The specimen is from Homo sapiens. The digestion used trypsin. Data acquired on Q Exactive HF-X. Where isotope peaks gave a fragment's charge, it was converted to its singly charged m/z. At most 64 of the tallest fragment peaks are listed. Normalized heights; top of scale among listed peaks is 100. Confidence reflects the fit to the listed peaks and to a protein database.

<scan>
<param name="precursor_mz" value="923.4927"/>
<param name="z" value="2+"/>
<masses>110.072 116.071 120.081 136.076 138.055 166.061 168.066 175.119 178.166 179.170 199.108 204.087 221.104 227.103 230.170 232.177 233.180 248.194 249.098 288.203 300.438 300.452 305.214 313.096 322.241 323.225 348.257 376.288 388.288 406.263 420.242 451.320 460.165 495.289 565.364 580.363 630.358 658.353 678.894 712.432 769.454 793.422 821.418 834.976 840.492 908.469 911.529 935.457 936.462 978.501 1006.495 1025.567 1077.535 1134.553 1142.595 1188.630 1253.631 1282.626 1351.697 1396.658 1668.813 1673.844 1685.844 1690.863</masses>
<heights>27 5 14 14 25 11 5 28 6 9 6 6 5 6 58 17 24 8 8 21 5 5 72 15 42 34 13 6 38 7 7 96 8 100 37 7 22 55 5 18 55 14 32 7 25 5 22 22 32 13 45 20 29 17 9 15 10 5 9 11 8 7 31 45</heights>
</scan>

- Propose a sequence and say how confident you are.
  1) (+304.21)-W(+3.99)YYNAAGFNK(+304.21) - good

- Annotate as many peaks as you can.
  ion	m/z
imm. F	120.081
imm. Y	136.076
cleaved tag	305.214
y1	451.320
b1	495.289
y2	565.364
a2	630.358
b2	658.353
y3	712.432
y4	769.454
a3	793.422
b3	821.418
y5	840.492
y6	911.529
b4	935.457
a5	978.501
b5	1006.495
y7	1025.567
b6	1077.535
b7	1134.553
y8	1188.630
y9	1351.697

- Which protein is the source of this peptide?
  Cytochrome b-c1 complex subunit 7 (UQCRB, P14927), residues 20 to 29.

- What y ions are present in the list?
  y1, y2, y3, y4, y5, y6, y7, y8 and y9.

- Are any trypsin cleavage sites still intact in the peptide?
  It has none.

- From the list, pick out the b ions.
  b1, b2, b3, b4, b5, b6 and b7.